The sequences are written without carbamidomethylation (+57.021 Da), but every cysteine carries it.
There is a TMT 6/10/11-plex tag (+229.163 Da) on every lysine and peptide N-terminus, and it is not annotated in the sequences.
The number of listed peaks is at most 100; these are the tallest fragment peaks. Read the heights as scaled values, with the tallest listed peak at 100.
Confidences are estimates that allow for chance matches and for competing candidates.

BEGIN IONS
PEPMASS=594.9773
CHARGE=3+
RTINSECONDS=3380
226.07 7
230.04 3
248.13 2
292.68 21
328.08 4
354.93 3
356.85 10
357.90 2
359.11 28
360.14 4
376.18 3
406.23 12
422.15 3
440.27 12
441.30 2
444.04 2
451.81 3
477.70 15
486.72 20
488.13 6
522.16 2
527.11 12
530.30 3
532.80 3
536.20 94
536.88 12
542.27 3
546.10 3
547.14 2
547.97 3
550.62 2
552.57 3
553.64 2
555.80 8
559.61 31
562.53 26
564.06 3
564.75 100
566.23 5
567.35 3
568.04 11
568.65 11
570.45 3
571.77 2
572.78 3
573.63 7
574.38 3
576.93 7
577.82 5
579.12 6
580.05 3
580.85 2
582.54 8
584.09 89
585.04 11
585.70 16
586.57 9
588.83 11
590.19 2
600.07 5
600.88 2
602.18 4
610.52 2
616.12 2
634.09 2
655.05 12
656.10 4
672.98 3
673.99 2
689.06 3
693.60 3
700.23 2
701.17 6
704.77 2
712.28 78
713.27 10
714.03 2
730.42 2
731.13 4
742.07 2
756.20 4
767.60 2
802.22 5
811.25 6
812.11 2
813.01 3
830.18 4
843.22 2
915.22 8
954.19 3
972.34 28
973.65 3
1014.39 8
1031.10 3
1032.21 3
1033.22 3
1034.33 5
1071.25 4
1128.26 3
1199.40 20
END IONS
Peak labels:
mz,ion
359.11,y3 +PSR
655.05,y6 +APQ
712.28,y7 +G
356.85,y7++
811.25,y8 +V
406.23,y8++
440.27,b2 +PL
527.11,b3 +S
756.20,b6 +GGD
972.34,b8 +SE
486.72,b8++
1071.25,b9 +V
536.20,b9++
1128.26,b10 +G
564.75,b10++
562.53,y11-H2O++
477.70,b8-H2O++
292.68,y5++ or b4++
584.09,y5 or b4
1199.40,y12 or b11
588.83,precursor-H2O+++
360.14,y3 isotope
441.30,b2 isotope
656.10,y6 isotope
713.27,y7 isotope
812.11,y8 isotope
Hits:
#1 PLSGGDSEVGAPQPSR (0.99)
Elemental formula: C72[13C]4H124N21[15N]O27; Calculated monoisotopic mass: 1781.9111 Da; Matched intensity: 66%; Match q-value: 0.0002; Protein: Protein bassoon (Bsn, O88737); Location: 1458-1473; Organism: Mus musculus; Neutral mass: 1781.910 Da; Residues the ladder does not order: P1-L2, G4-D6, S7-E8, A11-Q13, P14-R16

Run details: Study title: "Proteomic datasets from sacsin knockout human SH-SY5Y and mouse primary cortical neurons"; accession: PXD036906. The sample was prepared from Mus musculus. Digestion enzyme: trypsin. Fragmentation method: CID. The fragment scans are low resolution (about ±0.5 m/z).